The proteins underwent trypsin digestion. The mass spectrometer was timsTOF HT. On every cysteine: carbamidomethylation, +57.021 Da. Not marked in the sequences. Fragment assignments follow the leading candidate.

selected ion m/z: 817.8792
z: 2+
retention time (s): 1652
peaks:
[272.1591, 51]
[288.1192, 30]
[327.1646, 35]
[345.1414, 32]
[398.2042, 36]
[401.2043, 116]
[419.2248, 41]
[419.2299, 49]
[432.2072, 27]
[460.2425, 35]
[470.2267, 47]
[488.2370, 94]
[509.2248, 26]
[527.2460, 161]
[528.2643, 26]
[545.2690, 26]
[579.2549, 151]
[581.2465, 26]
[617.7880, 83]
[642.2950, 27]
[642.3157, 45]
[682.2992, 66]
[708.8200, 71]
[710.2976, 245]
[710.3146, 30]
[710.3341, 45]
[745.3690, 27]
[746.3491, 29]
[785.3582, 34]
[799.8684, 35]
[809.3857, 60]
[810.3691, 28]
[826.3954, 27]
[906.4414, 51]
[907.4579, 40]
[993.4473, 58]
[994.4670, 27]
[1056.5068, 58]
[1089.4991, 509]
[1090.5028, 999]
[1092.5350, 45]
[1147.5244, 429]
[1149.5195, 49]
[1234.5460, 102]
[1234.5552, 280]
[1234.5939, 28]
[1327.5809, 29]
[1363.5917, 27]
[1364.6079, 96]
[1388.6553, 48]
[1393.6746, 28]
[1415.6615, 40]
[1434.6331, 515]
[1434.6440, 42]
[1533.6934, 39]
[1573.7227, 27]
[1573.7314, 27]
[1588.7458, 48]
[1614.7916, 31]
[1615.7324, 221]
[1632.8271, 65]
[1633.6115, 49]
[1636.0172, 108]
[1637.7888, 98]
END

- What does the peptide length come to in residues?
  16 residues.

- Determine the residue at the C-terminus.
  Lysine, symbol K.

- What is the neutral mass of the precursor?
  1633.744 Da, found by subtracting 1.00728 from the m/z and multiplying the difference by 2.

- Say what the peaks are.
    419.2248 y4
  579.2549 y5
  710.2976 y6
  993.4473 y9
  1090.5028 y10
  1147.5244 y11
  1234.5552 y12
  617.7880 y12²⁺
  1363.5917 y13
  682.2992 y13²⁺
  1434.6331 y14
  1533.6934 y15
  272.1591 b3
  401.2043 b4
  488.2370 b5
  642.3157 b7
  826.3954 b9
  1056.5068 b11
  708.8200 y14-H2O²⁺
  470.2267 b5-H2O
  527.2460 b6-H2O
  907.4579 b10-H2O
  460.2425 a5
  288.1192 internal AES
  345.1414 internal AESG

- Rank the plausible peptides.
  TVAESGPPSVMCGSQK (prob. 99%)

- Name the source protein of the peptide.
  Uncharacterized protein (D1632_01870, A0A3M7LDF6), residues 341 to 356.

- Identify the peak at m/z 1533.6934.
  mz=1533.6934; ion=y15; description=the last 15 residues (VAESGPPSVMCGSQK), charge 1+

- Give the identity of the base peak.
  The peak at m/z 1090.5028 is the ion y10, which here means the last 10 residues (PPSVMCGSQK), charge 1+.